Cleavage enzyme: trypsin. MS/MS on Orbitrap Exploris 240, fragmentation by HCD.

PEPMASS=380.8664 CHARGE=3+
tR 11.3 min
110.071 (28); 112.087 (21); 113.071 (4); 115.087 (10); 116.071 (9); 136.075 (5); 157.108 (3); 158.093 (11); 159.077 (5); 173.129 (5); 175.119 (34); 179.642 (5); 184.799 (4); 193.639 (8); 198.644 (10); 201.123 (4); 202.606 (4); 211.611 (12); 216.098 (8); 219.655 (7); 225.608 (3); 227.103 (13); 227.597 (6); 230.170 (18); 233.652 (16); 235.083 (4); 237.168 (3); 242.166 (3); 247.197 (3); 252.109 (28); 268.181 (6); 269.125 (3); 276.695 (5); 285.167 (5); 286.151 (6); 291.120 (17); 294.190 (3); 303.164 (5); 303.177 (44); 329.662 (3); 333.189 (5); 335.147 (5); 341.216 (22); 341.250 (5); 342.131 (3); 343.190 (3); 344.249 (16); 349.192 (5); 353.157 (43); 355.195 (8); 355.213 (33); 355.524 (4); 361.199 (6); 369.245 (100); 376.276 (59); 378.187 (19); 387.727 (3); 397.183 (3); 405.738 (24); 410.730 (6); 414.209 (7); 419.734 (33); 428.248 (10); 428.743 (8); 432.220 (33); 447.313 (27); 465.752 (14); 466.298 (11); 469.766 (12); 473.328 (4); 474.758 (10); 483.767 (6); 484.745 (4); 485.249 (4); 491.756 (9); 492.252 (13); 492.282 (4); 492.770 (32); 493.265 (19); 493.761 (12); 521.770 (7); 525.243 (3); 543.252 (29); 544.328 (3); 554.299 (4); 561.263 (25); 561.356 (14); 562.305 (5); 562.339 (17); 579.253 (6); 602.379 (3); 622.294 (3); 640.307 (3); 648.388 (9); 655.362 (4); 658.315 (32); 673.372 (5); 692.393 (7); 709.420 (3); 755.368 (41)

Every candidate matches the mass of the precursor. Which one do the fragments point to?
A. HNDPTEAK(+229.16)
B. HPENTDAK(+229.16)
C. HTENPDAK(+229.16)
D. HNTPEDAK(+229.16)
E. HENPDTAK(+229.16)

Answer D: HNTPEDAK(+229.16).

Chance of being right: 99%
Peak assignments: imm. H = 110.071 | b4++ = 225.608 | cleaved tag = 230.170 | b2-NH3 = 235.083 | b2 = 252.109 | b3-H2O = 335.147 | int PED = 342.131 | b3 = 353.157 | y1 = 376.276 | y2 = 447.313 | y7-H2O++ = 493.265 | y3-H2O = 544.328 | y3 = 562.339 | b5 = 579.253 | y4-H2O = 673.372